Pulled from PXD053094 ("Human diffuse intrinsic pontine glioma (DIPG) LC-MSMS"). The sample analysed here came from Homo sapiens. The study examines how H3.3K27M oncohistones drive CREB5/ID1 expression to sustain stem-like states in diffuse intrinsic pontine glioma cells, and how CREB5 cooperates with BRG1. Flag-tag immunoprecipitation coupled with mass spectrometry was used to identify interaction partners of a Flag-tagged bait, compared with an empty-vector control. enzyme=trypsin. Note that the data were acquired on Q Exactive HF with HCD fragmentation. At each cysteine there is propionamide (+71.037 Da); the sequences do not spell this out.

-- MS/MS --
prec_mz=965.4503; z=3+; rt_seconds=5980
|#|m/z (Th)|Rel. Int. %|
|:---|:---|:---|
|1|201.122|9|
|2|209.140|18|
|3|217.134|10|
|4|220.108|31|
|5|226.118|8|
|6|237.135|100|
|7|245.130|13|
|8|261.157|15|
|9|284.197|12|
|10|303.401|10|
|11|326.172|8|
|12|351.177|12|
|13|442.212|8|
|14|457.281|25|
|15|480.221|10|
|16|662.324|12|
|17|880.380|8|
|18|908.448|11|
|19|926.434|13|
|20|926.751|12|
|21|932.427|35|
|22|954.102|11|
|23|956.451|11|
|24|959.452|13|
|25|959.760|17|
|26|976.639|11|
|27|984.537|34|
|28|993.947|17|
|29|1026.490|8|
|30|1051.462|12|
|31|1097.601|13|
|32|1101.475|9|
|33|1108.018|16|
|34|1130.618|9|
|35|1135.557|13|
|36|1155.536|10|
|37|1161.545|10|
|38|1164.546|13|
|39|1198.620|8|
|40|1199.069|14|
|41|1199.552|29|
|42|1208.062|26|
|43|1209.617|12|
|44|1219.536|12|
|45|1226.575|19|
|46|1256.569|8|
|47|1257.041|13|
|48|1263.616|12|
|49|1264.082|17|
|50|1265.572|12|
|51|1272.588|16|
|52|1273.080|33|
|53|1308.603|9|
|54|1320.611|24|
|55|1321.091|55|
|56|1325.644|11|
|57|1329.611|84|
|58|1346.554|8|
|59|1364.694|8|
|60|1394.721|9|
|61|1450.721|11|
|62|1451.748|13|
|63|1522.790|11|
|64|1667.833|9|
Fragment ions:
mz,ion
237.14,b2
1329.61,y23^2+
1321.09,y23-17^2+
932.43,y24^3+
1273.08,y22^2+ iso1
1199.55,y21-17^2+
1208.06,y21^2+
457.28,y4
1320.61,y23-18^2+
209.14,a2
1264.08,y22-17^2+
993.95,y17^2+
1272.59,y22^2+
261.16,y2
1199.07,y21-18^2+
959.45,p-18^3+
1164.55,y20^2+
351.18,b3
1051.46,y18^2+
1219.54,b21^2+
662.32,b6-18
908.45,b8
480.22,b4
1155.54,y20-18^2+
1308.60,b23-18^2+
201.12,internal SI
1346.55,y12
880.38,y15^2+
326.17,internal EPV
Interpretation: VHNESILDQVWNIFSEASNSEPVNK plus a calcium ion in place of two protons (+37.947 Da), site not determined
Confidence in the match: 0.40
Also possible: anything else (0.60)
Neutral mass: 2893.329 Da